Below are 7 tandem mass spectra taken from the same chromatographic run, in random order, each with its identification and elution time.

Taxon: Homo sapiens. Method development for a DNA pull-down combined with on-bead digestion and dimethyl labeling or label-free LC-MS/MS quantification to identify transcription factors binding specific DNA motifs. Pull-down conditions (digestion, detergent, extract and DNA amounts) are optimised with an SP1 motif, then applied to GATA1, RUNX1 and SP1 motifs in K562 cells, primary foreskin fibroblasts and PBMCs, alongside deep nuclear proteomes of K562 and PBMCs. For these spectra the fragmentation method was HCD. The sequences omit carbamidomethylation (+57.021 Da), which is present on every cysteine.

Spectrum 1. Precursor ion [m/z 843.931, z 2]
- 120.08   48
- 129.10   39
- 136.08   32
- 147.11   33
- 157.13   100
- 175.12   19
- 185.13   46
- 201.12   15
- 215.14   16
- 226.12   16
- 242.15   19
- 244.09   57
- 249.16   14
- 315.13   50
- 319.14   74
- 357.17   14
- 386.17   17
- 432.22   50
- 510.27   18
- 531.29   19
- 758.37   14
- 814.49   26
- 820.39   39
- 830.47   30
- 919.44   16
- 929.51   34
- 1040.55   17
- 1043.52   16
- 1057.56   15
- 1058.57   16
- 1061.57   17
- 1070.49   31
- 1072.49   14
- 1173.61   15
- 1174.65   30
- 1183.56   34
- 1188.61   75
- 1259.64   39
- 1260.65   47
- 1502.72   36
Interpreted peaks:
| m/z | ion |
|---|---|
| 136.08 | immonium Y |
| 157.13 | a2 |
| 185.13 | b2 |
| 242.15 | b3 |
| 244.09 | int. QD |
| 315.13 | int. GDAA |
| 319.14 | y2 |
| 357.17 | b4 |
| 432.22 | y3 |
| 531.29 | y4 |
| 929.51 | y8 |
| 1040.55 | y9-NH3 |
| 1057.56 | y9 |
| 1058.57 | y9 13C |
| 1188.61 | y10 |
| 1259.64 | y11 |
| 1260.65 | y11 13C |
| 1502.72 | y14 |
ID: AIGDAAMQDGLLVLHY, probability 99%
RT: 168.6 min

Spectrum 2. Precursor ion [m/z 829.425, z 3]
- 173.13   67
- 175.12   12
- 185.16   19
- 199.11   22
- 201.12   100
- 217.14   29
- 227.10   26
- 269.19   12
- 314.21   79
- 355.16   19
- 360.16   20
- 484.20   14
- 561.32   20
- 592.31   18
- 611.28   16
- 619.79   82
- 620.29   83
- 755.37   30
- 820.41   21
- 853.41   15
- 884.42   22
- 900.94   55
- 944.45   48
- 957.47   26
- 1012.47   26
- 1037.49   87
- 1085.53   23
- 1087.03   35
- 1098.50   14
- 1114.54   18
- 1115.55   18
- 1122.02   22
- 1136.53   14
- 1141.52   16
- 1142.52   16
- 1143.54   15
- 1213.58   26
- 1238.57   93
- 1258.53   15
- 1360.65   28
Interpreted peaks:
| m/z | ion |
|---|---|
| 173.13 | a2 |
| 175.12 | y1 |
| 199.11 | int. PT |
| 201.12 | b2 |
| 314.21 | b3 |
| 561.32 | y4 |
| 820.41 | y6 |
| 900.94 | y14++ |
| 944.45 | y15++ |
| 957.47 | y7 |
| 1037.49 | y17++ |
| 1085.53 | y8 |
| 1087.03 | y18++ |
| 1213.58 | y9 |
| 1360.65 | y10 |
ID: SLLVGESPTELFQQHCVSWLR, probability 99%
RT: 176.9 min

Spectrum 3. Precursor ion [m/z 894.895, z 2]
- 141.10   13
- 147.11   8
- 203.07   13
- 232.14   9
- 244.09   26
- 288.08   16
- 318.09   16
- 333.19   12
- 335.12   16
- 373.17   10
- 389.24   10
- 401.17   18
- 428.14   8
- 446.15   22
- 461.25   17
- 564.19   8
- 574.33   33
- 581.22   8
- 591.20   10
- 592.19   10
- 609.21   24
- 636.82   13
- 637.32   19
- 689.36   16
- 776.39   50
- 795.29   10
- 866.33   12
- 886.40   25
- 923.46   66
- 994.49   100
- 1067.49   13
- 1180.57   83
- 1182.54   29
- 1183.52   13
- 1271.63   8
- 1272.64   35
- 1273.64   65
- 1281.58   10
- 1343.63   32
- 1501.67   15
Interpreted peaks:
| m/z | ion |
|---|---|
| 203.07 | b2 |
| 232.14 | y2 |
| 244.09 | int. DQ |
| 318.09 | b3 |
| 333.19 | y3 |
| 428.14 | b4-H2O |
| 446.15 | b4 |
| 461.25 | y4 |
| 574.33 | y5 |
| 581.22 | a5 |
| 591.20 | b5-H2O |
| 592.19 | b5-NH3 |
| 609.21 | b5 |
| 689.36 | y6 |
| 776.39 | y7 |
| 795.29 | b6 |
| 866.33 | b7 |
| 923.46 | y8 |
| 994.49 | y9 |
| 1180.57 | y10 |
| 1343.63 | y11 |
ID: SDDQYWAFSDIQTGR, probability 99%
RT: 108.6 min

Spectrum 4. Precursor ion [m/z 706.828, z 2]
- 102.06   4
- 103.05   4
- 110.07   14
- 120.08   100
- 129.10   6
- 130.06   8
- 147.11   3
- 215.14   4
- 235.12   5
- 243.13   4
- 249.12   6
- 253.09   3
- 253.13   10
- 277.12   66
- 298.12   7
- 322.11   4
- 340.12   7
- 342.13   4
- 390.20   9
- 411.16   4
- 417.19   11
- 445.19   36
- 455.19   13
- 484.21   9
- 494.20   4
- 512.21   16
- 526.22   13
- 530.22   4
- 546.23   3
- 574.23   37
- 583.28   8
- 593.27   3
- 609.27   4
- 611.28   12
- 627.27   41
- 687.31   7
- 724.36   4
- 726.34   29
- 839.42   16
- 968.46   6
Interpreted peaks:
| m/z | ion |
|---|---|
| 102.06 | immonium E |
| 110.07 | immonium H |
| 120.08 | immonium F |
| 215.14 | int. EL-CO |
| 235.12 | y2-H2O |
| 243.13 | int. EL |
| 249.12 | int. FE-CO |
| 253.09 | int. DH |
| 253.13 | y2 |
| 277.12 | int. FE |
| 298.12 | b2 |
| 322.11 | int. SDH-H2O |
| 340.12 | int. SDH |
| 390.20 | int. FEL |
| 411.16 | int. ASDH |
| 417.19 | a3 |
| 445.19 | b3 |
| 455.19 | y4 |
| 526.22 | y5 |
| 546.23 | a4 |
| 574.23 | b4 |
| 609.27 | y6-H2O |
| 627.27 | y6 |
| 687.31 | b5 |
| 726.34 | y7 |
| 839.42 | y8 |
| 968.46 | y9 |
ID: (pyro)-QWFELVTASDHP, probability 99%
RT: 198.4 min

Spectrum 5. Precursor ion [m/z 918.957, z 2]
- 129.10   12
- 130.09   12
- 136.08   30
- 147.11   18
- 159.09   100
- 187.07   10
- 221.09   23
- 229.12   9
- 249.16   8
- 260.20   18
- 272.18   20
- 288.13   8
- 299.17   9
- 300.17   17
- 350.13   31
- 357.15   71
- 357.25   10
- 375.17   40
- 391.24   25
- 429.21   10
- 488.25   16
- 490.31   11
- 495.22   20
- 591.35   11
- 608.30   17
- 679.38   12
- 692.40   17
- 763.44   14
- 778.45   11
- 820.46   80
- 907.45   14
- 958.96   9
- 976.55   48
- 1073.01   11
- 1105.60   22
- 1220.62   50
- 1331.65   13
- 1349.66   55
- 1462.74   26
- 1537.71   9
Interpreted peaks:
| m/z | ion |
|---|---|
| 129.10 | y1-H2O |
| 130.09 | y1-NH3 |
| 147.11 | y1 |
| 159.09 | immonium W |
| 187.07 | int. EG |
| 260.20 | y2 |
| 272.18 | int. WL-CO |
| 288.13 | int. TW |
| 300.17 | int. WL |
| 357.15 | b3-H2O |
| 375.17 | b3 |
| 391.24 | y3 |
| 429.21 | int. WLE |
| 488.25 | b4 |
| 490.31 | y4 |
| 591.35 | y5 |
| 692.40 | y6 |
| 763.44 | y7 |
| 820.46 | y8 |
| 976.55 | y10 |
| 1105.60 | y11 |
| 1220.62 | y12 |
| 1331.65 | y13-H2O |
| 1349.66 | y13 |
| 1462.74 | y14 |
ID: STWLEDEGVGATTVMLK, probability 99%
RT: 135.0 min

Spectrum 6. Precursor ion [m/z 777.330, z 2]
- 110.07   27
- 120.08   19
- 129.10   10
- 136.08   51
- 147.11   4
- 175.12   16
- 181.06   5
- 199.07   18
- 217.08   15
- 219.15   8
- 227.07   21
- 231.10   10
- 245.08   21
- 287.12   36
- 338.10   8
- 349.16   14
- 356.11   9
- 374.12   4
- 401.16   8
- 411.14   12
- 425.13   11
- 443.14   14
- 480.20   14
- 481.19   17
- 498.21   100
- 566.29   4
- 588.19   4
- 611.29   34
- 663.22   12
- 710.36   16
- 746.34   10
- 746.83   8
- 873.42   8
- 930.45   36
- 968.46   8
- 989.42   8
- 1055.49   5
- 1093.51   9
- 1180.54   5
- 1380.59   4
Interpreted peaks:
| m/z | ion |
|---|---|
| 110.07 | immonium H |
| 136.08 | immonium Y |
| 217.08 | a2 |
| 227.07 | b2-H2O |
| 245.08 | b2 |
| 287.12 | y2 |
| 349.16 | int. PNH |
| 356.11 | b3-H2O |
| 374.12 | b3 |
| 401.16 | y3 |
| 443.14 | b4-H2O |
| 480.20 | y4-H2O |
| 481.19 | y4-NH3 |
| 498.21 | y4 |
| 611.29 | y5 |
| 663.22 | b6-H2O |
| 710.36 | y6 |
| 873.42 | y7 |
| 930.45 | y8 |
| 1093.51 | y9 |
| 1180.54 | y10 |
ID: EDESYGYVLPNHM, probability 99%
RT: 83.0 min

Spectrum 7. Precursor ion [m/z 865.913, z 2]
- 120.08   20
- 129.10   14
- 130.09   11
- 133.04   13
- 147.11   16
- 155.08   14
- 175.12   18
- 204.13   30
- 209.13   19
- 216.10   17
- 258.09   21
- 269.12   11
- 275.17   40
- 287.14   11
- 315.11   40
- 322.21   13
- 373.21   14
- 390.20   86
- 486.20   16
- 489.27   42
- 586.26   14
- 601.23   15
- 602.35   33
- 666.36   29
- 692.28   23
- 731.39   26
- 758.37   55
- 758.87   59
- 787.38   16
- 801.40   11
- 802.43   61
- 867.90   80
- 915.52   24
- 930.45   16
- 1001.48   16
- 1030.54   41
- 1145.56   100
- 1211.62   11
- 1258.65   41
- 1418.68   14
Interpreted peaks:
| m/z | ion |
|---|---|
| 129.10 | y1-H2O |
| 130.09 | y1-NH3 |
| 133.04 | immonium C(cam) |
| 147.11 | y1 |
| 155.08 | int. GP |
| 204.13 | y2 |
| 216.10 | b3 |
| 258.09 | int. PC |
| 275.17 | y3 |
| 315.11 | int. GPC |
| 390.20 | y4 |
| 486.20 | int. PCLD |
| 489.27 | y5 |
| 586.26 | b6 |
| 601.23 | int. PCLDD |
| 602.35 | y6 |
| 731.39 | y7 |
| 758.37 | y14++ |
| 758.87 | y14++ 13C |
| 802.43 | y8 |
| 915.52 | y9 |
| 1030.54 | y10 |
| 1145.56 | y11 |
| 1258.65 | y12 |
| 1418.68 | y13 |
ID: ASGPCLDDIAELVDAGK, probability 99%
RT: 155.0 min